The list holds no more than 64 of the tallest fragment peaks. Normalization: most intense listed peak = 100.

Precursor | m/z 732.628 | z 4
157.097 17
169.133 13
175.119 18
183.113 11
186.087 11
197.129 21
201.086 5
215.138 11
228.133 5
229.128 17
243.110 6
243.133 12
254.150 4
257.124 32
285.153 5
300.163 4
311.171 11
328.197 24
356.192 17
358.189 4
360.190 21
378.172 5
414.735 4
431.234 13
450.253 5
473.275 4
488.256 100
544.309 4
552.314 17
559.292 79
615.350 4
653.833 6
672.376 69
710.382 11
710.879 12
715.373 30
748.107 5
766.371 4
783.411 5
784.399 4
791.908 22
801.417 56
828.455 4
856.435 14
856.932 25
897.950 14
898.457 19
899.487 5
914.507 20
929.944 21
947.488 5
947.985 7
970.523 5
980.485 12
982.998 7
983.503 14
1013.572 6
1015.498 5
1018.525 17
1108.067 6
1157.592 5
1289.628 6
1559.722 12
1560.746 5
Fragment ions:
157.10,b2
169.13,PV-28 internal
175.12,y1
186.09,NA internal
197.13,PV internal
215.14,LE-28 internal
228.13,b3
229.13,y2-17
243.11,AGN internal
243.13,LE internal
257.12,NAA internal
285.15,b4
300.16,y3-17
328.20,a5
356.19,b5
360.19,PVY internal
431.23,y4
473.28,PVYL internal
488.26,y5
544.31,PVYLA internal
552.31,b7
559.29,y6
615.35,PVYLAA internal
653.83,y13^2
672.38,y7
710.38,y14^2
710.88,y14^2 13C
715.37,b8
783.41,y8-18
784.40,y8-17
791.91,y15^2
801.42,y8
828.46,b9
856.44,y16^2
856.93,y16^2 13C
897.95,y17-64^2
898.46,y17-64^2 13C
899.49,b10
914.51,y9
929.94,y17^2
970.52,b11
1013.57,y10
1289.63,y13-17
Top candidate: VGAGAPVYLAAVM(ox)EYLAAEVLELAGNAAR and a sodium ion in place of a proton (+21.982 Da), position not fixed by the fragments
Estimated confidence: 0.90
Lower-ranked matches: n/a
Precursor neutral mass: 2926.483 Da

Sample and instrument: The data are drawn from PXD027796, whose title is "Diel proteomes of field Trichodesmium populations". Sample details: organism: Trichodesmium; material: colonies of mixed morphology; setting: open ocean surface, subtropical Atlantic; extract: SDS protein extract, tryptic digest. Enzymatic digestion was performed using trypsin. The experiment used Q Exactive HF as its mass spectrometer.